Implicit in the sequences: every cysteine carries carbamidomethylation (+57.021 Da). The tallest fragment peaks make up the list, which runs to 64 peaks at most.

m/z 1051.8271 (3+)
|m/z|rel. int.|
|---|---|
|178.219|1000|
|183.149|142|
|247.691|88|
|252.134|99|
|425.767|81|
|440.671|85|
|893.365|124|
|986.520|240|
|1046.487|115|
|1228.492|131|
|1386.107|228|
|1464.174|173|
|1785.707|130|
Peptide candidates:
  ATPIPEYLK[GG]QIPNSCVSGCCCGWLTK (confidence 0.60)
Assigned peaks: 1228.492 is y10 | 1785.707 is y15 | 893.365 is y15++ | 1386.107 is y22++ | 252.134 is b3-H2O

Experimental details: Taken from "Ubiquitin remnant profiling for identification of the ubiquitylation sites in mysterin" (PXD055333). Species sampled: Homo sapiens. Sample conditions: strain: HEK293T; material: cells; genotype: mysterin wild type overexpression; extract: K-ε-GG ubiquitin remnant peptide enrichment. Enzyme: trypsin. Fragmentation was carried out by HCD, with Orbitrap Fusion Lumos as the instrument.